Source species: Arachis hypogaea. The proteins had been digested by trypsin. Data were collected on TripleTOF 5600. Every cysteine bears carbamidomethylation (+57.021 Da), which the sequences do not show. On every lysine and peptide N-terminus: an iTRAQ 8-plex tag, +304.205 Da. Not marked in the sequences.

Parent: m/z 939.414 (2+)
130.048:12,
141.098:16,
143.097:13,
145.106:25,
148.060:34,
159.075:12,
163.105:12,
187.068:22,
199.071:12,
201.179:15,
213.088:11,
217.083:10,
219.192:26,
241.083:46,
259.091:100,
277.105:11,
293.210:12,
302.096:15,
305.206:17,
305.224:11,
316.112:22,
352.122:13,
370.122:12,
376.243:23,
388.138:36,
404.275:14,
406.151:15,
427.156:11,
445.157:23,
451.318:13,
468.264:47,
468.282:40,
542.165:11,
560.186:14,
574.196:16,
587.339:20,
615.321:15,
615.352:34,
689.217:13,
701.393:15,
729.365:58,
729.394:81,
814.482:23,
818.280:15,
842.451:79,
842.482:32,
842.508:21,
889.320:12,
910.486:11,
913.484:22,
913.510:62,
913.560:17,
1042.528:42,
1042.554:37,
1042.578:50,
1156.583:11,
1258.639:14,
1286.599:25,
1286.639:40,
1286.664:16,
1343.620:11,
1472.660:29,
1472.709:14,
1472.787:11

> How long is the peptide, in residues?
13 residues.

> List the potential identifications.
  YFNIAEN[Deamidated]EGEEEE, good

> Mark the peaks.
mz,ion
148.060,y(1)
277.105,y(2)
406.151,y(3)
468.282,b(1)
615.352,b(2)
729.394,b(3)
842.482,b(4)
913.510,b(5)
1042.554,b(6)
1286.639,b(8)
1472.709,b(10)
130.048,y(1)-H2O
259.091,y(2)-H2O
388.138,y(3)-H2O
574.196,y(5)-H2O
818.280,y(7)-H2O
701.393,a(3)
814.482,a(4)
1258.639,a(8)

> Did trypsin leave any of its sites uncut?
No missed cleavages.

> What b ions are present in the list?
b1, b2, b3, b4, b5, b6, b8 and b10.

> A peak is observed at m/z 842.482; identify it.
At m/z 842.482: b(4), corresponding to the first 4 residues (YFNI), charge 1+.

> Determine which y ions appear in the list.
y1, y2 and y3.